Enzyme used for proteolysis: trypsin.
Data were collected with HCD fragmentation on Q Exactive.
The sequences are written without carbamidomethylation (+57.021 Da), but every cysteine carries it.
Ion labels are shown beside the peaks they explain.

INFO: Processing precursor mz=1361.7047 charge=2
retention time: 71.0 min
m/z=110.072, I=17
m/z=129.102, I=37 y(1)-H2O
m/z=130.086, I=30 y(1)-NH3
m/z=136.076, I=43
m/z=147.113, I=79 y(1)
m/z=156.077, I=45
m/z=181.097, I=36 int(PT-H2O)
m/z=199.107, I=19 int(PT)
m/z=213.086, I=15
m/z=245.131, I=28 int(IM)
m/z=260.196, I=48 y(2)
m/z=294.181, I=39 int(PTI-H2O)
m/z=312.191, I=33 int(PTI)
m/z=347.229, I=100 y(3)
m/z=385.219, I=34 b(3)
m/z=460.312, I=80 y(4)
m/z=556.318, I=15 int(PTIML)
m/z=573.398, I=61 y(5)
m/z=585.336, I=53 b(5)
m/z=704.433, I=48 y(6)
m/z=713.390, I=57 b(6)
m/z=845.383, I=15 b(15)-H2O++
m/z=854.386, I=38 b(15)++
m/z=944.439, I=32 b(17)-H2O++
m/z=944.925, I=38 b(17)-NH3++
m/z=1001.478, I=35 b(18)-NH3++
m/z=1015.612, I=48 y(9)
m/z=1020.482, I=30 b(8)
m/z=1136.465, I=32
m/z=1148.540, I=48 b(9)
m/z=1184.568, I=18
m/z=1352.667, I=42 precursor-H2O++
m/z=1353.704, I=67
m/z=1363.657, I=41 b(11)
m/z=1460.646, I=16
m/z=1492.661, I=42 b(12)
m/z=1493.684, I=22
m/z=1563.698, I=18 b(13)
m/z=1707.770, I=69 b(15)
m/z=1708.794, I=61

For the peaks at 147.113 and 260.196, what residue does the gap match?
Gap of 113.083 observed, consistent with residue mass 113.084 for leucine or isoleucine (L/I).

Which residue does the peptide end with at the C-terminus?
K, that is, lysine.

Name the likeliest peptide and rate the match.
RVESIQCFQNTEAGSPTIMLLSLK
Confidence: 99%

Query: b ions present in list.
b3, b5, b6, b8, b9, b11, b12, b13 and b15.

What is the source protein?
Helicase-like transcription factor (HLTF, Q14527), residues 890 to 913.

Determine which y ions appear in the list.
y1, y2, y3, y4, y5, y6 and y9.

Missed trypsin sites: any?
Yes: after R1 (1 in all).